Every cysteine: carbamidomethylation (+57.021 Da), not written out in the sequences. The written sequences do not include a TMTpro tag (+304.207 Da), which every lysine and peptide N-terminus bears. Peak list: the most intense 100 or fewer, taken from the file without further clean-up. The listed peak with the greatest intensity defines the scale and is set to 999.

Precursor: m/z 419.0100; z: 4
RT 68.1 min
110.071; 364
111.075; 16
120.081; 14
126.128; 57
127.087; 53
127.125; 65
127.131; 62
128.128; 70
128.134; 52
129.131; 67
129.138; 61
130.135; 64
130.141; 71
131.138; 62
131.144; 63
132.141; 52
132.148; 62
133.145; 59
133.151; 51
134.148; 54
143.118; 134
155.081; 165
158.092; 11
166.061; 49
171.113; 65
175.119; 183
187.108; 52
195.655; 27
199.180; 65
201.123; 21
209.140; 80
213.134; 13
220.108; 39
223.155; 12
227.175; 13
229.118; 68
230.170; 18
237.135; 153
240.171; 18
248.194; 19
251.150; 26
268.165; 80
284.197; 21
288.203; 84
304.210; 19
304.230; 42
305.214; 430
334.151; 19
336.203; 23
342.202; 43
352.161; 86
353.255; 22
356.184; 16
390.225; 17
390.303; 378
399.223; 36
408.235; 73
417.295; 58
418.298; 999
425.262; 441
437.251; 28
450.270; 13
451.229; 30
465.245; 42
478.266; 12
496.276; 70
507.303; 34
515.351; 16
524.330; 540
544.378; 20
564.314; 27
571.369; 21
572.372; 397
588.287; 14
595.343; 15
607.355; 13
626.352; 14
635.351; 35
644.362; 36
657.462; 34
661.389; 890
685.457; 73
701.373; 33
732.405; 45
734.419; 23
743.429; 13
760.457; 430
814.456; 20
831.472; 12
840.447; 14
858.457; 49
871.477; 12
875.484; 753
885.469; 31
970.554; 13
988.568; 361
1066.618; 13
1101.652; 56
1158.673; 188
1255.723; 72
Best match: LPGLIDVHVHLR
Confidence: firm
Also possible: none found
Modified residues: only the fixed ones; Molecular formula: C71[13C]7H130N20[15N]2O18; Theoretical neutral mass: 1672.0109 Da; Backbone bonds with an ion: 11 of 11; Observed mass: 1672.011 Da; Order not shown by the fragments: none
Explained peaks: 110.07 = immonium H | 111.08 = immonium H iso1 | 126.13 = reporter ion | 127.09 = PG-CO internal | 127.13 = reporter ion | 127.13 = reporter ion | 128.13 = reporter ion | 128.13 = reporter ion | 129.13 = reporter ion | 129.14 = reporter ion | 130.14 = reporter ion | 130.14 = reporter ion | 131.14 = reporter ion | 131.14 = reporter ion | 132.14 = reporter ion | 132.15 = reporter ion | 133.15 = reporter ion | 133.15 = reporter ion | 134.15 = reporter ion | 143.12 = GL-CO internal | 155.08 = PG internal | 158.09 = y1-NH3 | 171.11 = GL internal | 175.12 = y1 | 199.18 = LI-CO internal | 201.12 = ID-CO internal | 209.14 = VH-CO internal | 213.13 = y3(2+) | 223.16 = HL-CO internal | 227.18 = LI internal | 229.12 = ID internal | 237.14 = VH internal | 251.15 = HL internal | 268.17 = PGL internal | 284.20 = GLI internal | 288.20 = y2 | 305.21 = cleaved tag | 336.20 = VHV internal | 342.20 = LID internal | 352.16 = DVH internal | 390.30 = a1 | 399.22 = GLID internal | 408.24 = y3-NH3 | 425.26 = y3 | 451.23 = DVHV internal | 465.25 = IDVH internal | 496.28 = PGLID internal | 507.30 = y4-NH3 | 515.35 = b2 | 524.33 = y4 | 544.38 = a3 | 572.37 = b3 | 595.34 = PGLIDV internal | 644.36 = y5-NH3 | 657.46 = a4 | 661.39 = y5 | 685.46 = b4 | 743.43 = y6-NH3 | 760.46 = y6 | 858.46 = y7-NH3 | 875.48 = y7 | 970.55 = y8-H2O | 988.57 = y8 | 1101.65 = y9 | 1158.67 = y10 | 1255.72 = y11

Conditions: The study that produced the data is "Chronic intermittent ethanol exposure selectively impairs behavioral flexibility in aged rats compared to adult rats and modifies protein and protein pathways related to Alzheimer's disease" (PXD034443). The sample was prepared from Rattus norvegicus. Sample details: material: hippocampus; time: young adult (8 weeks old at start); tmt mix: ethanol gavage and water gavage rats; fraction: 16. The proteins underwent trypsin digestion. Run on Q Exactive HF.